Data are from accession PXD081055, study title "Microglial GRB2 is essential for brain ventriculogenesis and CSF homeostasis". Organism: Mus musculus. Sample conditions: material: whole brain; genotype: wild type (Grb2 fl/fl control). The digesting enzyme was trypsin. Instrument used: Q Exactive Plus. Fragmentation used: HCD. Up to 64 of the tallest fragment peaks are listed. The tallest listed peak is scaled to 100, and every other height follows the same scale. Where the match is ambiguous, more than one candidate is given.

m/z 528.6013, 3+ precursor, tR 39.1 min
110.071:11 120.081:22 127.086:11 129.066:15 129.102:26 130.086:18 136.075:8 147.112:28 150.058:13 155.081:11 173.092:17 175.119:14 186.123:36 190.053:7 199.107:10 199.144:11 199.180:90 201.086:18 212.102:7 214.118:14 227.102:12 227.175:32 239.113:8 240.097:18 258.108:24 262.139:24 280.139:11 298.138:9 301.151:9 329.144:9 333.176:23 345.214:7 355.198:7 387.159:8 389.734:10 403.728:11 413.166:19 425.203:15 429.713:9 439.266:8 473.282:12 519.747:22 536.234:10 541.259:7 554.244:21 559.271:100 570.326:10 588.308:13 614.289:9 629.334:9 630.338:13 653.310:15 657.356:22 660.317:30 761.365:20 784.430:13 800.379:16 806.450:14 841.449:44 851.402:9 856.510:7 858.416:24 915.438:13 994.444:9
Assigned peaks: 147.112 is y1; 262.139 is y2; 333.176 is y3; 559.271 is y5; 280.139 is y5(2+); 660.317 is y6; 761.365 is y7; 858.416 is y8; 429.713 is y8(2+); 915.438 is y9; 227.175 is b2; 129.102 is y1-18; 130.086 is y1-17; 541.259 is y5-18; 199.180 is a2; 240.097 is internal-AEG-18; 258.108 is internal-AEG; 298.138 is internal-PEA; 329.144 is internal-AEGA; 413.166 is internal-PEAD
Assignment: IIAEGANGPTTPEADK
Confidence: firm
Competing matches: none in contention
Modifications: none
Formula: C67H110N18O26
Monoisotopic mass: 1582.7839 Da
Explained intensity: 48%
Source protein: Glutamate dehydrogenase 1, mitochondrial (Glud1, P26443)
Residues: 400-415
Species: Mus musculus
Residues the ladder does not order: A3-N7, P12-E13
Likely also present: QQFVEYDK, charge 2, m/z 528.75; its peaks: 425.203 is y3; 554.244 is y4; 653.310 is y5; 800.379 is y6